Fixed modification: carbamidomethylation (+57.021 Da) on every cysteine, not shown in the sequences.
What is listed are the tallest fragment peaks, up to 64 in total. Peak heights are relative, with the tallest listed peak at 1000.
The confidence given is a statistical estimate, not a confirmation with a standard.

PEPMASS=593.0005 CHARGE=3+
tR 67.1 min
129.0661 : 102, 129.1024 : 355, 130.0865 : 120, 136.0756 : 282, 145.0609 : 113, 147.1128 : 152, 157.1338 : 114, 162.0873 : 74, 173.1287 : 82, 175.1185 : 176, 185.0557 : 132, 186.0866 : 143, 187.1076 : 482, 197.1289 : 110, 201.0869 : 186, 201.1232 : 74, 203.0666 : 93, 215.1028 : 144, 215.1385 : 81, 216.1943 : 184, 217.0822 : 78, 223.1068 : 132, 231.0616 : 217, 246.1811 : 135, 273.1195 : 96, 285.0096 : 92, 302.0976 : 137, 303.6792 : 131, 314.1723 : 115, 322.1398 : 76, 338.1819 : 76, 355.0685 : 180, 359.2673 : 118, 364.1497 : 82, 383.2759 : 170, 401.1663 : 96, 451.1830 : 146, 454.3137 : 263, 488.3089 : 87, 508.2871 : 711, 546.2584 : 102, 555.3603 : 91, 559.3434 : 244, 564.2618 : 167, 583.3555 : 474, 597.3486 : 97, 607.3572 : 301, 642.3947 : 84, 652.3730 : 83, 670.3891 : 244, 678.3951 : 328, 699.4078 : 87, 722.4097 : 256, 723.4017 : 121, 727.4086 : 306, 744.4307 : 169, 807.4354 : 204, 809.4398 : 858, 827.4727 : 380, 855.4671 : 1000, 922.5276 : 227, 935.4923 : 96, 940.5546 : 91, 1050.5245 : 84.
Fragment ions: {"147.11": "y1 +K", "246.18": "y2 +V", "359.27": "y3 +L", "488.31": "y4 +E", "559.34": "y5 +A", "722.41": "y6 +Y", "809.44": "y7 +S", "922.53": "y8 +I", "383.28": "b3 +RLL", "454.31": "b4 +A", "583.36": "b5 +E", "670.39": "b6 +S", "727.41": "b7 +G", "855.47": "b8 +Q", "129.10": "y1-H2O", "130.09": "y1-NH3", "652.37": "b6-H2O", "807.44": "b15-NH3²⁺", "555.36": "a5", "642.39": "a6", "827.47": "a8", "145.06": "internal SG", "173.13": "internal IS-CO", "186.09": "internal GQ", "201.09": "internal AE", "201.12": "internal IS", "217.08": "internal ES", "273.12": "internal SGQ", "314.17": "internal LAE", "322.14": "internal SYA", "364.15": "internal YAE", "451.18": "internal SYAE", "136.08": "imm. Y"}
Assignment: RLLAESGQISYAELVK
Confidence: 99%
Mods: none; Share of listed intensity explained: 59%; Bonds covered: 13 of 15; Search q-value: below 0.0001; Residues whose order the peaks leave open: R1-L3

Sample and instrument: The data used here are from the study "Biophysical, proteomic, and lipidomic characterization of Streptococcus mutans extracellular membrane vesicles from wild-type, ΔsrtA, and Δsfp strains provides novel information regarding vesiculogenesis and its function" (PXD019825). organism=Streptococcus mutans serotype C. Conditions of this sample: material: cytoplasmic membrane; medium: Terleckyj defined medium; genotype: wild type. For digestion, trypsin was used. The instrument used was Q Exactive HF.